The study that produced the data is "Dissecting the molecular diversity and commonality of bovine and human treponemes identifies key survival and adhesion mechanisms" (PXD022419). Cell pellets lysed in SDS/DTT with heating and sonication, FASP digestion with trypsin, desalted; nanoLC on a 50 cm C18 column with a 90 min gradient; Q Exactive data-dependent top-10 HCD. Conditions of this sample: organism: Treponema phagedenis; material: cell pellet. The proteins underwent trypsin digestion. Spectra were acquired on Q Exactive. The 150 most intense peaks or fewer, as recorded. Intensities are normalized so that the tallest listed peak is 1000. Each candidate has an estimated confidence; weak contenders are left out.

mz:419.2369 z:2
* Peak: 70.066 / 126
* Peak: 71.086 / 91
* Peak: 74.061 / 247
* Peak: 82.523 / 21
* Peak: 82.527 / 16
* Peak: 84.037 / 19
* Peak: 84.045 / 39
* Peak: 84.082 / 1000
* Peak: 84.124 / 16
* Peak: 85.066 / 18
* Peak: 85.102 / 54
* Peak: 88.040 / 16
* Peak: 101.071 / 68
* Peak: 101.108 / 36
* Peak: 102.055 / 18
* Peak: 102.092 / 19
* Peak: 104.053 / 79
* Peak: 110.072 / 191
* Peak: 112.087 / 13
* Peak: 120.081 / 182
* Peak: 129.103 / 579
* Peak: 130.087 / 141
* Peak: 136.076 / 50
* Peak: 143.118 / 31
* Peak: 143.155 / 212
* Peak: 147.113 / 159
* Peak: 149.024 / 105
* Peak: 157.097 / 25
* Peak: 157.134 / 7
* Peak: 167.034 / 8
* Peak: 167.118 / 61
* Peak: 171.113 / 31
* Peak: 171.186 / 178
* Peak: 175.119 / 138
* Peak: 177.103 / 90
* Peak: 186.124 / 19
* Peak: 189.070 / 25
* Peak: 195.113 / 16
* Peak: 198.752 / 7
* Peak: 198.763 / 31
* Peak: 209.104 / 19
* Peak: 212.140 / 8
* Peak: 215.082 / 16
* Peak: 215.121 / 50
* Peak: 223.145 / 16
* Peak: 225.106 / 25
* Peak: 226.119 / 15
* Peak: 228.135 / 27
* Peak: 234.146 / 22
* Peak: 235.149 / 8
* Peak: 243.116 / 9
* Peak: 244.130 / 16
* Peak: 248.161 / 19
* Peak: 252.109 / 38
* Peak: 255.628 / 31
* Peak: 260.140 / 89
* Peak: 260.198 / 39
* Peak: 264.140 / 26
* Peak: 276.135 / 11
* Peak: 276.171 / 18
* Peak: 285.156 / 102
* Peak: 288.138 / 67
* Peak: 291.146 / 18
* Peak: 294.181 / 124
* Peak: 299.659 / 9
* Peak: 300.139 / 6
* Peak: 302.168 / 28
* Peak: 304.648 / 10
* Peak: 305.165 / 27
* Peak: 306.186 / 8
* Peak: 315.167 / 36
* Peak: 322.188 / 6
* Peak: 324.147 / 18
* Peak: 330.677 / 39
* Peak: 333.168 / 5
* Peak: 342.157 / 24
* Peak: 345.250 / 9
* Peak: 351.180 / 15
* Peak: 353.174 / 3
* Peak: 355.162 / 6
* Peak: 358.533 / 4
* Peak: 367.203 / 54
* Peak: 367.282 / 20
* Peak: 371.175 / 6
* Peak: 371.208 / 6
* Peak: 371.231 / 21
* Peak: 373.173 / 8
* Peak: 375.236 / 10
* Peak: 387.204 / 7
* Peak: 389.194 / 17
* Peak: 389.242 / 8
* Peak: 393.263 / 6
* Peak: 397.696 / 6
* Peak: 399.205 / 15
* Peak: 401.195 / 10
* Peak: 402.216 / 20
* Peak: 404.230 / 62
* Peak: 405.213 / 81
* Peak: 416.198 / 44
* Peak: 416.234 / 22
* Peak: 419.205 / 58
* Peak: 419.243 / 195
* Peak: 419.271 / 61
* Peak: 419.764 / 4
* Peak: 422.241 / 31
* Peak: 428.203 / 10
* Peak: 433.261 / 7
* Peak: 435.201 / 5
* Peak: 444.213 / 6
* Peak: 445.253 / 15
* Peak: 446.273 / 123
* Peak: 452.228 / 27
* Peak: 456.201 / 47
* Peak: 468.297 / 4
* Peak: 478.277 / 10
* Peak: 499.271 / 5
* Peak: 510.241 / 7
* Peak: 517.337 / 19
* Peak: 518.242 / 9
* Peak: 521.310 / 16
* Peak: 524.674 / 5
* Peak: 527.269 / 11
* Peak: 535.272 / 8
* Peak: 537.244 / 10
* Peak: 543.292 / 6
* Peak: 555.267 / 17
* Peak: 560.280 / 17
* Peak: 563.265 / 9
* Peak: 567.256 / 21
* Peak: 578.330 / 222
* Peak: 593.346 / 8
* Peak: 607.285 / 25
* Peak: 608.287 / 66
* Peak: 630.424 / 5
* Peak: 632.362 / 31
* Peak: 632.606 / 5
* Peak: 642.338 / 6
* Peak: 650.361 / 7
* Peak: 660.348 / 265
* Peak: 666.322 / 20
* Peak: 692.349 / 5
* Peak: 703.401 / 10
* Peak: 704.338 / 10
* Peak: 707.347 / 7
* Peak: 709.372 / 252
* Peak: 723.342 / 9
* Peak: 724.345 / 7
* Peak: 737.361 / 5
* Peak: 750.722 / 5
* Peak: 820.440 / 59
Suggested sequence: KMGVQFK - near certain, 99%
Modified residues: none | Chemical formula: C38H64N10O9S | Calculated monoisotopic mass: 836.4578 Da | Share of listed intensity explained: 47% | Bond coverage: 6 of 6 | From protein: NADPH-dependent glutamate synthase (sudA, A0A0B7GTF1) | Residues: 239-245 | Precursor neutral mass: 836.459 Da
Fragment annotation:
- Q-NH3 immonium, 84.045
- K-NH3 immonium, 84.082
- Q immonium, 101.071
- a1, 101.108
- M immonium, 104.053
- F immonium, 120.081
- y1-H2O, 129.103
- y1-NH3, 130.087
- y1, 147.113
- b2-NH3, 243.116
- b2, 260.140
- b5-NH3++, 264.140
- y2-H2O, 276.171
- internal GVQ, 285.156
- internal MGV, 288.138
- y2, 294.181
- b3-NH3, 300.139
- b4-NH3, 399.205
- y3-H2O, 404.230
- y3-NH3, 405.213
- internal MGVQ, 416.198
- b4, 416.234
- y3, 422.241
- y4, 521.310
- b5-NH3, 527.269
- y5, 578.330
- y6-NH3, 692.349
- y6, 709.372
Probably mixed in: GFHNVADKELK, charge 3, m/z 419.89; its peaks: y2 260.198, b3 342.157, y3 389.242, b4 456.201, y4 517.337, b5 555.267, y5 632.362, y6 703.401